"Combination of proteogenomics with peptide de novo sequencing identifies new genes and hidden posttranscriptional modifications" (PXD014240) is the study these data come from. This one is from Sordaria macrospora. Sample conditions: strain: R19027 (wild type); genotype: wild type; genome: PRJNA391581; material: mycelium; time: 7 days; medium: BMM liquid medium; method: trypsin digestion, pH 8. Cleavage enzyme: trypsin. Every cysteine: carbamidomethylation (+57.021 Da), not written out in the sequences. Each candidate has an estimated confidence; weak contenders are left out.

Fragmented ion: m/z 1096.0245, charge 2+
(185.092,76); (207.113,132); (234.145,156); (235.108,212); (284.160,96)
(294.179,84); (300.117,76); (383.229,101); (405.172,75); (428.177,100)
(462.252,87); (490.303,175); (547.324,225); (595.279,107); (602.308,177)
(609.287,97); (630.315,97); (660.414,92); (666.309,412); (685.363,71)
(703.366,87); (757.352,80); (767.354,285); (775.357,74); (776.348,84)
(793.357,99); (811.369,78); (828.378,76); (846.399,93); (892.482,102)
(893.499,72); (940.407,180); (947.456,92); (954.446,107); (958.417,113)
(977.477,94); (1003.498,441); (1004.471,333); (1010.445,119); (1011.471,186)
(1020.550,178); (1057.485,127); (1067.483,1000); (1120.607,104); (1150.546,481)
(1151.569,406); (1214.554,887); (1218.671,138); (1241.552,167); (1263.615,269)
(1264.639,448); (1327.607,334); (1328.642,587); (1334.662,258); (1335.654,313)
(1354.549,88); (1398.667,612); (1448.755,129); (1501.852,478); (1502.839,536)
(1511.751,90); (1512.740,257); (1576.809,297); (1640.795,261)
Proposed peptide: YASTEGALALFGGWTGM(ox)DLSK
Confidence: confident
Chemical formula: C98H147N23O32S
Monoisotopic mass: 2190.0303 Da
Error: +1.9 ppm
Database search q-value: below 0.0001
Protein match: Luciferase-like domain-containing protein (SMACR_08553, A0A8S9A1G6)
Measured neutral mass: 2190.034 Da
Ion assignments:
| m/z | ion |
|---|---|
| 234.145 | y2 +SK |
| 462.252 | y4 +DL |
| 609.287 | y5 +M(ox) |
| 666.309 | y6 +G |
| 767.354 | y7 +T |
| 1010.445 | y9 +GW |
| 1067.483 | y10 +G |
| 1214.554 | y11 +F |
| 1327.607 | y12 +L |
| 1398.667 | y13 +A |
| 1511.751 | y14 +L |
| 235.108 | b2 +YA |
| 793.357 | b8 |
| 977.477 | b10 +AL |
| 602.308 | y6-CH4SO |
| 1150.546 | y11-CH4SO |
| 1334.662 | y13-CH4SO |
| 405.172 | b4-H2O |
| 775.357 | b8-H2O |
| 846.399 | b9-H2O |
| 207.113 | a2 |
| 1335.654 | y13-CH4SO isotope |